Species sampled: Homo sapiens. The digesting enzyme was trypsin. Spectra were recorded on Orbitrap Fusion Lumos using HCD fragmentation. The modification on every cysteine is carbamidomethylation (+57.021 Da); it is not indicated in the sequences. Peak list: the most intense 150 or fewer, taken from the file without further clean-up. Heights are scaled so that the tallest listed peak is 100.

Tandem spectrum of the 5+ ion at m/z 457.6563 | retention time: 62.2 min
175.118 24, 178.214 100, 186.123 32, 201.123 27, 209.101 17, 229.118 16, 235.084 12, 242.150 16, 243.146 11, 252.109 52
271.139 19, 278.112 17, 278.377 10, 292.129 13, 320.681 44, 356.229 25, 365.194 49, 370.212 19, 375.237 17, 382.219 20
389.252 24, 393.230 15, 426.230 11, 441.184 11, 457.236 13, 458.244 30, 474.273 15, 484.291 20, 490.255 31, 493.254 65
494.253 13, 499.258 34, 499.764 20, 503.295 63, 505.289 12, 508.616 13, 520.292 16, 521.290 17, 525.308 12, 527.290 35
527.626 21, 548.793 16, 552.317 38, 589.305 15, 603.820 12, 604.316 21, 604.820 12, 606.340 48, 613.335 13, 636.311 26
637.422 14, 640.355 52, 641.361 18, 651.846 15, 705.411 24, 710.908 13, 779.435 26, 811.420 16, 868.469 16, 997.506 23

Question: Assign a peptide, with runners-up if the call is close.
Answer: NHIQLVK[GG]LQVEEVHQLSR
Conf.: 99%

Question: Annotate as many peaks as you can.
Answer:
175.118: y1
375.237: y3
503.295: y4
640.355: y5
320.681: y5(2+)
370.212: y6(2+)
868.469: y7
997.506: y8
499.258: y8(2+)
548.793: y9(2+)
527.290: y12(3+)
252.109: b2
365.194: b3
493.254: b4
606.340: b5
705.411: b6
474.273: b7(2+)
243.146: y4-H2O(2+)
426.230: y7-NH3(2+)
490.255: y8-H2O(2+)
603.820: y10-H2O(2+)
604.316: y10-NH3(2+)
235.084: b2-NH3
589.305: b5-NH3
201.123: internal LS
229.118: internal VE
242.150: internal IQ
356.229: internal K[GG]L
484.291: internal K[GG]LQ
499.764: y8(2+)+i
527.626: y12(3+)+i
604.820: y10-NH3(2+)+i
641.361: y5+i

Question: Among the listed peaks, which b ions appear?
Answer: b2, b3, b4, b5, b6 and b7.

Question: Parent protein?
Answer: Diablo IAP-binding mitochondrial protein (DIABLO, Q9NR28), residues 185 to 202.

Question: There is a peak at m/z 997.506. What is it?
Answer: m/z 997.506 represents y8, namely the last 8 residues (EEVHQLSR), charge 1+.

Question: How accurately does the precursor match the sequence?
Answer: Expected m/z 457.6562; deviation +0.2 ppm.